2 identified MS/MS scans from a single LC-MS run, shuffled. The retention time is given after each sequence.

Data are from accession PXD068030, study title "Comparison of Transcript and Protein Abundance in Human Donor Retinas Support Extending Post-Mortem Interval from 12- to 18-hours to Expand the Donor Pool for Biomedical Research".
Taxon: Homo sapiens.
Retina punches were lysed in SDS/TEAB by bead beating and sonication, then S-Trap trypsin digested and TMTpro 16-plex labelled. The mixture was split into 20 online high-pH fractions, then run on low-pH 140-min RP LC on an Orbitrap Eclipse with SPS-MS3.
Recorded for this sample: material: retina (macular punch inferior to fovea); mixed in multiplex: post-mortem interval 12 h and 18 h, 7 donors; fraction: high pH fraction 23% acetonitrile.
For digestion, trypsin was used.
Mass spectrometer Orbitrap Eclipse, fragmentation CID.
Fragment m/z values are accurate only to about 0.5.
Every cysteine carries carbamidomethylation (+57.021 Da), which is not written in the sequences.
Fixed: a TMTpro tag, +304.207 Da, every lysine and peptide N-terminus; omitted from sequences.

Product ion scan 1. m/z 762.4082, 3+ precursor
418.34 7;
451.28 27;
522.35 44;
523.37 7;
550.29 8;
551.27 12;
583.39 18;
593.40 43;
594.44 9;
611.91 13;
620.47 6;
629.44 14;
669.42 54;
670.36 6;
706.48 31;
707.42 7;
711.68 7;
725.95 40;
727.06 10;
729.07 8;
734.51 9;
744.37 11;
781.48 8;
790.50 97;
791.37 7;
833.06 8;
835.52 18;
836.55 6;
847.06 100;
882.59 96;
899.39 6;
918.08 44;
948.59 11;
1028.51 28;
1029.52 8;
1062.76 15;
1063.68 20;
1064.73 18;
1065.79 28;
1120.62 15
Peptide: ASYCIEHGDLELAAK (prob. 0.99)
Marked peaks:
418.34 y5^2+
451.28 y1
522.35 y2
583.39 b7^2+
593.40 y3
594.44 y3 M+1
611.91 b8^2+
620.47 y9-18^2+
629.44 y9^2+
669.42 b9^2+
706.48 y4
707.42 y4 M+1
725.95 b10^2+
781.48 b11-18^2+
790.50 b11^2+
835.52 y5
836.55 y5 M+1
847.06 b12^2+
882.59 b13^2+
899.39 b5
918.08 b14^2+
948.59 y6
1028.51 b6
1029.52 b6 M+1
1063.68 y7
1120.62 y8
Retention time: 58.3 min

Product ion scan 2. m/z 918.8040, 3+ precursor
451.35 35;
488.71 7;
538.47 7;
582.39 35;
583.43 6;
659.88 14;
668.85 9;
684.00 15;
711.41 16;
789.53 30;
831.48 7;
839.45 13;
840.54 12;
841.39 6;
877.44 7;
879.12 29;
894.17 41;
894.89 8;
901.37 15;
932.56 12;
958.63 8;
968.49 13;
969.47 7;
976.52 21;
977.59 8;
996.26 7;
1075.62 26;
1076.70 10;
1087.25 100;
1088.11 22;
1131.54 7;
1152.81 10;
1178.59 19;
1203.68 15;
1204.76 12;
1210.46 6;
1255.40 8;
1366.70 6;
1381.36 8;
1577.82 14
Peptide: IMQEAVVQYEQYEQEMK (prob. 0.99)
Marked peaks:
451.35 y1
488.71 b6^2+
538.47 b7^2+
582.39 y2
583.43 y2 M+1
684.00 b9^2+
711.41 y3
831.48 y10-18^2+
839.45 y4
877.44 b5
894.17 b12^2+
958.63 b13^2+ or b6-18
968.49 y5
969.47 y5 M+1
976.52 b6
977.59 b6 M+1
1075.62 b7
1076.70 b7 M+1
1087.25 b15^2+
1131.54 y6
1152.81 b16^2+
1203.68 b8
1204.76 b8 M+1
1366.70 b9
Retention time: 92.3 min